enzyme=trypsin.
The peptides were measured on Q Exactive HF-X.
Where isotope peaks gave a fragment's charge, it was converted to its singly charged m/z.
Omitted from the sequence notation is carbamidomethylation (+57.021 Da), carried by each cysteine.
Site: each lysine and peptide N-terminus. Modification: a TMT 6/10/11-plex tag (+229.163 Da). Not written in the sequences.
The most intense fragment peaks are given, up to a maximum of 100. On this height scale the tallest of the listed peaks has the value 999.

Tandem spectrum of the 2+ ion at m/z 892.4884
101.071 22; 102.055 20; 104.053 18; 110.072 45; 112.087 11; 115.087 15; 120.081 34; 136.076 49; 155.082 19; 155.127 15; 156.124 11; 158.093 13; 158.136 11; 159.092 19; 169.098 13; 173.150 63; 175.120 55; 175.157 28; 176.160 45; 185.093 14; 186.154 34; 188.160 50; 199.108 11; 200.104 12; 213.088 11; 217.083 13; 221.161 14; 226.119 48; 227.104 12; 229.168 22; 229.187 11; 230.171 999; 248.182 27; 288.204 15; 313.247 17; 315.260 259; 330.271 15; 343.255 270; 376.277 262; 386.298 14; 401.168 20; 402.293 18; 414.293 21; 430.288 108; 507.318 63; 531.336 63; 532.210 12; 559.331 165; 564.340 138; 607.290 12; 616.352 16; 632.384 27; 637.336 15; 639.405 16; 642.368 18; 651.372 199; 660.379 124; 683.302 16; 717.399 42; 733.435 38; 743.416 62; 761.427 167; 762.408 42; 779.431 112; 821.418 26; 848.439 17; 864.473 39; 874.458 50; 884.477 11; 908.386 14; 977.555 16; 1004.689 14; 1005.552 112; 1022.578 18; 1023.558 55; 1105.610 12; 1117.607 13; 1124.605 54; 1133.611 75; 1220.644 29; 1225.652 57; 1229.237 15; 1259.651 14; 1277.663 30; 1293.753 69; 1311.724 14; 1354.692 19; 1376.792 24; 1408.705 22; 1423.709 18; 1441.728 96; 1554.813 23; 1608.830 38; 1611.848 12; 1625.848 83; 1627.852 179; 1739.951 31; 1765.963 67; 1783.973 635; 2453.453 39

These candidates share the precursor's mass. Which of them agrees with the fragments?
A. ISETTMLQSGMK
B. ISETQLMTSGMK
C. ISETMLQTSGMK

Best fit: A
b and y ions matched to peaks: 20 for A, 16 for B and 16 for C.

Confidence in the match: high
Explained peaks:
- immonium Q, 101.071
- immonium E, 102.055
- immonium M, 104.053
- internal-SE, 217.083
- whole tag, 230.171
- a1, 315.260
- b1, 343.255
- y1, 376.277
- a2, 402.293
- b2, 430.288
- y2, 507.318
- a3, 531.336
- b3, 559.331
- y3, 564.340
- a4, 632.384
- b4-H2O, 642.368
- y4, 651.372
- b4, 660.379
- a5, 733.435
- b5-H2O, 743.416
- b5, 761.427
- y5-NH3, 762.408
- y5, 779.431
- b6-H2O, 874.458
- a7, 977.555
- b7, 1005.552
- y7, 1023.558
- a8, 1105.610
- y8, 1124.605
- b8, 1133.611
- b9, 1220.644
- y9, 1225.652
- b10-H2O, 1259.651
- b10, 1277.663
- y10, 1354.692
- b11, 1408.705
- y11-H2O, 1423.709
- y11, 1441.728
- precursor, 1783.973